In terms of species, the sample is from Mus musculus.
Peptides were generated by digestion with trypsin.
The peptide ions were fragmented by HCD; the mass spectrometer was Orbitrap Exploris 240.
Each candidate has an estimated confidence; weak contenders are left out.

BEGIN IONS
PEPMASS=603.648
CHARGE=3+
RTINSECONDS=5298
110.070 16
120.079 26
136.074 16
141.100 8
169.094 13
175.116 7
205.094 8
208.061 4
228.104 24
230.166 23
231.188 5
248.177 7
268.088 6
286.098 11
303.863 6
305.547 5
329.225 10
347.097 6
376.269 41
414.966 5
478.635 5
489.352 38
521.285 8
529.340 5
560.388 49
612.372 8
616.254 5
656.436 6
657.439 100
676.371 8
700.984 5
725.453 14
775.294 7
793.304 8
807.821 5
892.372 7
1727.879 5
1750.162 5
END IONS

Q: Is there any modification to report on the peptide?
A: Yes. Modification list: carbamidomethylation on C6, oxidation on M9 and a TMT 6/10/11-plex tag on K14.

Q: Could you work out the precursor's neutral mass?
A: By the relation M = (m/z − 1.00728) × 3, M is 1807.922 Da.

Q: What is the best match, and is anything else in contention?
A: FGLEGC[Carbamidomethyl]EVM[Oxidation]IPALK[TMT6plex]
Match probability: 0.99
Close rivals: nothing close

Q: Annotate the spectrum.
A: 376.269 (y1), 489.352 (y2), 560.388 (y3), 657.439 (y4), 329.225 (y4++), 205.094 (b2), 793.304 (b7), 892.372 (b8), 775.294 (b7-H2O), 141.100 (int(PA-CO)), 169.094 (int(PA)), 347.097 (int(EGC[Carbamidomethyl])), 120.079 (imm. F), 230.166 (whole tag)

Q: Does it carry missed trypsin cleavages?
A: It has none.